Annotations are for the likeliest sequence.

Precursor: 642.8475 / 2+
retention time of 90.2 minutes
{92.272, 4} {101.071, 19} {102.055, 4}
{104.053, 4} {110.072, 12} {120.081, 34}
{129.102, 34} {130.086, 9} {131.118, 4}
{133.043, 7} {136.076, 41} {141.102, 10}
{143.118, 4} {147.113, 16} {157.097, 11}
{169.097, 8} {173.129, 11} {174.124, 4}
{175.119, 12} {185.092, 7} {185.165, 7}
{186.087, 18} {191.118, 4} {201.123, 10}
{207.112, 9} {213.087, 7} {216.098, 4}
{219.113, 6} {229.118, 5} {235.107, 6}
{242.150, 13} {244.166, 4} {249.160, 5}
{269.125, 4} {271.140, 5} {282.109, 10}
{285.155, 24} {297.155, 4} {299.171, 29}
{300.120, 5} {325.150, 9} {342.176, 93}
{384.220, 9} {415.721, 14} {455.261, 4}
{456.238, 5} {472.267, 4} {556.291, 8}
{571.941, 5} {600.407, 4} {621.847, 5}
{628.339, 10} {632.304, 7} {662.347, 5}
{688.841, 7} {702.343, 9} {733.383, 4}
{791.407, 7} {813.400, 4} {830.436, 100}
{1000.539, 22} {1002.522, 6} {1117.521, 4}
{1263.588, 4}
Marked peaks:
ion	m/z
imm Q	101.07
imm M	104.05
a1	129.10
y1-NH3	130.09
PA-CO internal	141.10
y1	147.11
b1	157.10
PA internal	169.10
QG internal	186.09
b2	285.16
QGL internal	299.17
b3-NH3	325.15
b3	342.18
y7(2+)	415.72
b4	455.26
PAMR internal	456.24
y8(2+)	472.27
y10-NH3(2+)	556.29
y5	662.35
y6	733.38
y7	830.44
y9	1000.54
Top candidate: (+43.01)-LQGLPAMRPMK, 90%
Elemental formula: C55H97N17O14S2 | Calculated monoisotopic mass: 1283.6842 Da | Precursor error: -2.9 ppm | Intensity explained: 58% | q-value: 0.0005 | Protein: Large ribosomal subunit protein eL34 (NEMVEDRAFT_v1g237122, A7SCX9) | Position in protein: 51-61 | Protein's organism: Nematostella vectensis | Observed mass: 1283.680 Da | Order not fixed by the main ion series: M7-M10

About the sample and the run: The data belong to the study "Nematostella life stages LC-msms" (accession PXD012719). Sample: Nematostella vectensis. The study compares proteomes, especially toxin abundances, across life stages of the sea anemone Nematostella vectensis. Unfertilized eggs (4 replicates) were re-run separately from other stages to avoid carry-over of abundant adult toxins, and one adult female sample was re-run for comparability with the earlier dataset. Protease: trypsin. The spectra come from Q Exactive, and fragmentation was by HCD.